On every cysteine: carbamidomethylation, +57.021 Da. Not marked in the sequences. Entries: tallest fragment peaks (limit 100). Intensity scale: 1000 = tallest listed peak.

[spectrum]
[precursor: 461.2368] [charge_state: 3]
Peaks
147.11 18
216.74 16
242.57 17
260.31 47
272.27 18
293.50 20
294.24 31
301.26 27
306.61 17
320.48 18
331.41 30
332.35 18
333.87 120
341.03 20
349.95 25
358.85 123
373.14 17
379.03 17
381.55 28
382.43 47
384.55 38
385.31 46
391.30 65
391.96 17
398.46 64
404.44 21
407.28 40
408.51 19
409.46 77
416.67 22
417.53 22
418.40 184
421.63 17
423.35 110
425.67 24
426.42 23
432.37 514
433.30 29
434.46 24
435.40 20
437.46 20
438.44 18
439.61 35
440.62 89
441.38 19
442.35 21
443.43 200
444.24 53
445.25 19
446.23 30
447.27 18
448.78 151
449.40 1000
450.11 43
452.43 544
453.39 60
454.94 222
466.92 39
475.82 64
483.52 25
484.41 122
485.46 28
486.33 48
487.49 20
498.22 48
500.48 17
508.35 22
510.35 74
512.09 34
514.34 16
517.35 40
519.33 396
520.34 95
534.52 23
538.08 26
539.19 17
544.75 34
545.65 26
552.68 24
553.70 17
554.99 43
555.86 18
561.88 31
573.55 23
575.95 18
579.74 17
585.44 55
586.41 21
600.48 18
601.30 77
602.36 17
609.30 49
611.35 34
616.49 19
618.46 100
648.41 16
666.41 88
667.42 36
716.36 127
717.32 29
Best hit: DRLTDDFSTALK (confident, 99%)
PTMs: none
Chemical formula: C59H96N16O22
Error: +0.0 ppm
Intensity explained: 31%
Cleavages seen: 6 of 11
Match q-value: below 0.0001
Precursor neutral mass: 1380.689 Da
Order taken from the database: D1-L3, S8-L11
What each peak is: 519.33: y5, 666.41: y6, 333.87: y6^2+, 448.78: y8^2+, 385.31: b3, 486.33: b4, 601.30: b5, 716.36: b6, 358.85: b6^2+, 618.46: b11^2+, 423.35: b7-H2O^2+ or y11^3+, 432.37: y4 or b7^2+, 487.49: b4 isotope, 520.34: y5 isotope, 602.36: b5 isotope, 667.42: y6 isotope, 717.32: b6 isotope

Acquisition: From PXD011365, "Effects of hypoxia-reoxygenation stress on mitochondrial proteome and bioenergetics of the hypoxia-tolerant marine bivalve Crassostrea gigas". The specimen is from Magallana gigas. Sample conditions: material: gill mitochondria; extract: phosphoprotein-enriched mitochondrial proteins. Enzyme: trypsin. The fragment scans are low resolution (about ±0.5 m/z).